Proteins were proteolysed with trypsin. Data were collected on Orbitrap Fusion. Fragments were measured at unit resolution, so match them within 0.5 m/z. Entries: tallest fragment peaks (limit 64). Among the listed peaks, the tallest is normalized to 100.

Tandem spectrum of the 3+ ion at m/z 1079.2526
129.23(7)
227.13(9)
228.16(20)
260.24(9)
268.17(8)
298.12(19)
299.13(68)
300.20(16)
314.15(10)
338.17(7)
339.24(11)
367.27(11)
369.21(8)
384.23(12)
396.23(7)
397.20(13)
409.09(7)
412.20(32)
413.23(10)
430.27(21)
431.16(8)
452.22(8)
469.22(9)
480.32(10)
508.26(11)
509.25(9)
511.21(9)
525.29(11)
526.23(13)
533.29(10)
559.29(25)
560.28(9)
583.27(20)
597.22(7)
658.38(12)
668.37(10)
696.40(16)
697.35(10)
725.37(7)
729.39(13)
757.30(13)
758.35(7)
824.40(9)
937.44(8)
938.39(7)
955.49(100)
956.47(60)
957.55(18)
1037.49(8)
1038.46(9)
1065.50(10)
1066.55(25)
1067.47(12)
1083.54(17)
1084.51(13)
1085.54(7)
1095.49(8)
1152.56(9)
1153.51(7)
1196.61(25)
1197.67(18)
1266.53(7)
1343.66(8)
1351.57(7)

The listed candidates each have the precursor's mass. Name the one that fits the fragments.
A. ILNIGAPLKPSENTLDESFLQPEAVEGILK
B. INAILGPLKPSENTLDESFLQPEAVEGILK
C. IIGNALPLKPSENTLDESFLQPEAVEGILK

B.

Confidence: firm
Ion assignments:
mz,ion
260.24,y2+
430.27,y4+
559.29,y5+
658.38,y6+
729.39,y7+
955.49,y9+
1083.54,y10+
1196.61,y11+
1343.66,y12+
228.16,b2+
299.13,b3+
412.20,b4+
525.29,b5+
725.37,b14++
937.44,y9-H2O+
1065.50,y10-H2O+
508.26,b5-NH3+
384.23,a4+
1066.55,y19++ or y10-NH3+
431.16,y4+ M+1
560.28,y5+ M+1
956.47,y9+ M+1
1084.51,y10+ M+1
1197.67,y11+ M+1